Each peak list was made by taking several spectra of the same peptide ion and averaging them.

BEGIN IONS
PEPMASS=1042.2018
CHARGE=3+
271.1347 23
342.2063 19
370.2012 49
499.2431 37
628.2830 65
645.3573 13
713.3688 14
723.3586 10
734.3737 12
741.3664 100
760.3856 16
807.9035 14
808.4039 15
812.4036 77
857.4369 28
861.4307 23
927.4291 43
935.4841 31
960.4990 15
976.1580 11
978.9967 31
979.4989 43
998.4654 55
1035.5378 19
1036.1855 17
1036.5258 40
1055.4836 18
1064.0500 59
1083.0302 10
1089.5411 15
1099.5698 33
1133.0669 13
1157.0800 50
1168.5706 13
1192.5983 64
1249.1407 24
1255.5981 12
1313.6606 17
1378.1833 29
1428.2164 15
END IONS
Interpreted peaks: y6+ (645.3573), y7+ (760.3856), y8+ (861.4307), y9+ (960.4990), y10+ (1089.5411), y13++ (734.3737), y14++ (807.9035), y15++ (857.4369), y17++ (935.4841), y18++ (978.9967), y19++ (1035.5378), y20++ (1064.0500), y21++ (1099.5698), y22++ (1157.0800), y23++ (1192.5983), y24++ (1249.1407), y25++ (1313.6606), y26++ (1378.1833), b4+ (271.1347), b5+ (370.2012), b6+ (499.2431), b7+ (628.2830), b8+ (741.3664), b9+ (812.4036), b10+ (927.4291), b11+ (998.4654), b12+ (1055.4836), b13+ (1168.5706), b14+ (1255.5981), b22++ (1083.0302), y3-NH3+ (342.2063), b8-H2O+ (723.3586), a8+ (713.3688), precursor-H2O+++ (1036.1855), y14++ M+1 (808.4039), y18++ M+1 (979.4989), precursor-H2O+++ M+1 (1036.5258)
ID: GAAAVEELADAGLSGVVFHQLEVTDAQSIAR
Assignment confidence: 0.99
Mods: none
Elemental formula: C135H218N38O47
Theoretical neutral mass: 3123.5837 Da

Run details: Taxonomy: Zea mays. Acquired with CID fragmentation.